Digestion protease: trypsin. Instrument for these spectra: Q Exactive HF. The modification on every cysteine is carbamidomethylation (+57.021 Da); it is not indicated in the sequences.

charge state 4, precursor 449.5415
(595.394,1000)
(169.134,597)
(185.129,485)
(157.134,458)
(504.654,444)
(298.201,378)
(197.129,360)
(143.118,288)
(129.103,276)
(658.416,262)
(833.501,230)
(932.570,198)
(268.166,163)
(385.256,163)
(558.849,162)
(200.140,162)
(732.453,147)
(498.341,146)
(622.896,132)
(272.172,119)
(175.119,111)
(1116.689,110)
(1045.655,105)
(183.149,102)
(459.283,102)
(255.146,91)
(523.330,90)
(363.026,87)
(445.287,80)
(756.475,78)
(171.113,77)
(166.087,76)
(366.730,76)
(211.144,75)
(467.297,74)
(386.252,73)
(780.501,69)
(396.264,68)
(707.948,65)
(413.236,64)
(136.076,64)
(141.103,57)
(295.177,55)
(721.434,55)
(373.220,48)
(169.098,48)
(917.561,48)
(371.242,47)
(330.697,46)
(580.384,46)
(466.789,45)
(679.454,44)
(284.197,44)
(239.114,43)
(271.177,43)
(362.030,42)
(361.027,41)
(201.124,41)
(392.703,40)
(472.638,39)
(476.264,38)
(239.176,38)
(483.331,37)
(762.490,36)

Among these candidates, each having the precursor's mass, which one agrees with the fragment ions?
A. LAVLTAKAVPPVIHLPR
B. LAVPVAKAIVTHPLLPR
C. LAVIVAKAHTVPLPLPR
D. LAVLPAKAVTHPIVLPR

B - LAVPVAKAIVTHPLLPR.

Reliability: 0.99
Marked peaks: y1 = 175.119, y2 = 272.172, y3 = 385.256, y4 = 498.341, y5 = 595.394, y5^2 = 298.201, y6 = 732.453, y6^2 = 366.730, y7 = 833.501, y8 = 932.570, y8^2 = 466.789, y9 = 1045.655, y9^2 = 523.330, y10 = 1116.689, y10^2 = 558.849, y11^2 = 622.896, y12^2 = 658.416, y13^2 = 707.948, y14^2 = 756.475, y14^3 = 504.654, b2 = 185.129, b3 = 284.197, b7 = 679.454, b15^2 = 762.490, y2-17 = 255.146, a2 = 157.134, precursor-17^4 = 445.287, internal-AV-28 = 143.118, internal-VP-28 = 169.134, internal-AV = 171.113, internal-PL-28 = 183.149, internal-VP = 197.129, internal-AK = 200.140, internal-VT = 201.124, internal-PL = 211.144, internal-TH = 239.114, internal-AVP = 268.166, internal-AKA = 271.177, internal-PVAK = 396.264, internal-PVAKA = 467.297, internal-PVAKAI = 580.384